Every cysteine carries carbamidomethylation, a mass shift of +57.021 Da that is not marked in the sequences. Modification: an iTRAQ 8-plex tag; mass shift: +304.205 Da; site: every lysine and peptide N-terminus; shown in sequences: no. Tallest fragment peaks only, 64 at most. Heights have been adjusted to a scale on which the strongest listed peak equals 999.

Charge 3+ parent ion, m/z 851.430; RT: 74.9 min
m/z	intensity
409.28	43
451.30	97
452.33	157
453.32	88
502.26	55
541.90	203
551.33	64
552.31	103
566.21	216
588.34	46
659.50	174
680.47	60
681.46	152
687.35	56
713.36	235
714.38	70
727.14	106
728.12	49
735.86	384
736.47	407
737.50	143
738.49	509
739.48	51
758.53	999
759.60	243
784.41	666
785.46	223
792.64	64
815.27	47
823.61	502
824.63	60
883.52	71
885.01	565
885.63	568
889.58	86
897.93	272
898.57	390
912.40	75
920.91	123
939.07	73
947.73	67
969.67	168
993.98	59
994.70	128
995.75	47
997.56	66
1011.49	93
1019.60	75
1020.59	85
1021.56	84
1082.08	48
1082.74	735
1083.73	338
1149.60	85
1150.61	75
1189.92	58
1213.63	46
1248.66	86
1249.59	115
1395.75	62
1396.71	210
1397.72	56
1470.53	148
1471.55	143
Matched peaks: 451.30 -> y3+, 566.21 -> y4+, 713.36 -> y5+, 784.41 -> y6+, 883.52 -> y7+, 997.56 -> y8+, 1213.63 -> y10+, 687.35 -> y11++, 1470.53 -> y12+, 735.86 -> y12++, 792.64 -> y13++, 897.93 -> y15++, 947.73 -> y16++, 659.50 -> b4+, 758.53 -> b5+, 969.67 -> b7+, 1082.74 -> b8+, 541.90 -> b8++, 885.01 -> b14++, 920.91 -> b15++, 1189.92 -> b19++, 714.38 -> y5+ M+1, 759.60 -> b5+ M+1, 785.46 -> y6+ M+1, 1083.73 -> b8+ M+1, 1471.55 -> y12+ M+1
First choice: ALGIVPNLPCTDNVAFDM(+15.99)ER
P(correct): 0.99
Modified residues: oxidation on M18
Molecular formula: C103[13C]7H178N29[15N]O35S2
Explained intensity: 56%
Residues the ladder does not order: A1-I4, P6-N7, T11-D12, M18-E19

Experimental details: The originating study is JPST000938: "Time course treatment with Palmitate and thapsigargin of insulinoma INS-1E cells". Taxon: Rattus rattus. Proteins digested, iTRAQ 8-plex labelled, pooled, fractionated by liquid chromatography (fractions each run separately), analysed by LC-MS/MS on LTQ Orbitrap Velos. Sample details: material: INS-1E insulinoma cells; strain: INS-1E. Proteolytic enzyme: trypsin. Acquisition details: instrument LTQ Orbitrap Velos, fragmentation CID. Fragment masses are of low resolution, good to about 0.5 m/z.